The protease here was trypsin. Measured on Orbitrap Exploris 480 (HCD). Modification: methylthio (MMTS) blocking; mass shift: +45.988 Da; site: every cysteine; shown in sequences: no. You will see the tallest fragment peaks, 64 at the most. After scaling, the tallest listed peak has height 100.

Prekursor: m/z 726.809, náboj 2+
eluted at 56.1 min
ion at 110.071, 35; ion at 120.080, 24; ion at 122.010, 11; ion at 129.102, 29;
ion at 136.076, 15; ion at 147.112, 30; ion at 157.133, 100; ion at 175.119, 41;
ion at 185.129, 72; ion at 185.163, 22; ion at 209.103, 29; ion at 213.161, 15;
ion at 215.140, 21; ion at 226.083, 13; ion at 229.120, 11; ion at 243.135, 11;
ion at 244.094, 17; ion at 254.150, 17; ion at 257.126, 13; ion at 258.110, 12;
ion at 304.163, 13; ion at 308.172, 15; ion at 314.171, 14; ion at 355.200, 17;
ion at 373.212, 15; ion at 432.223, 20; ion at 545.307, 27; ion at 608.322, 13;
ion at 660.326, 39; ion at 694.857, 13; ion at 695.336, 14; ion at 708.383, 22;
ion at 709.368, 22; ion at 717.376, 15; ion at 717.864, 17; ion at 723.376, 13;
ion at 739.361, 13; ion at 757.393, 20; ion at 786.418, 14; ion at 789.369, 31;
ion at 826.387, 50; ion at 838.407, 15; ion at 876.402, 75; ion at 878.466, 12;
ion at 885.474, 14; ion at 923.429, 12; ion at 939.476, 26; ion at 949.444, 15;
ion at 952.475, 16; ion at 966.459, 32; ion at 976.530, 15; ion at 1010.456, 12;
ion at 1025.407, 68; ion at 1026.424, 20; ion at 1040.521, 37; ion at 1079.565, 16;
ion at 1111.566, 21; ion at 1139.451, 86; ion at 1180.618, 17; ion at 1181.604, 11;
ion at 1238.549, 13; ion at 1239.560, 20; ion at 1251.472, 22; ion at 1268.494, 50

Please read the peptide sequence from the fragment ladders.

The precursor at m/z 726.809, charge 2+, has a neutral mass of 1451.603 Da.

y ladder as read from the C-terminus, with water plus a proton (19.018) as the base:
y1 175.119: +156.101 = R
y2 304.163: +129.044 = E
y3 432.223: +128.060 = Q
y4 545.307: +113.084 = L/I
y5 660.326: +115.019 = D
y6 789.369: +129.043 = E
y7 876.402: +87.033 = S
y8 1025.407: +149.005 = C(+45.99)
y9 1139.451: +114.044 = N
y10 1268.494: +129.043 = E
From the last y ion to the intact peptide (MH+): 184.12 = a gap that fits A + L/I (order open)

b series, reading in from the N-terminus, initial value a proton (1.007):
b2 185.129: +184.122 = a gap that fits A + L/I (order open)
b3 314.171: +129.042 = E

What the steps support is (184.122 Da)ENCSEDLQER; they leave the rest open. L is written for L/I.

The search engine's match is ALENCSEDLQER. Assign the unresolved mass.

184.122 Da is AL, whose residues add up to 184.121.
The whole peptide comes to 1451.602 Da, against 1451.603 measured.

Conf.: confident, 99%
Peak assignments:
  175.119 y1+
  304.163 y2+
  432.223 y3+
  545.307 y4+
  660.326 y5+
  789.369 y6+
  876.402 y7+
  1025.407 y8+
  1139.451 y9+
  1268.494 y10+
  185.129 b2+
  314.171 b3+
  1251.472 y10-NH3+
  157.133 a2+
  215.140 internal LE-CO
  226.083 internal EN-H2O
  229.120 internal DL
  243.135 internal LE
  244.094 internal EN
  258.110 internal QE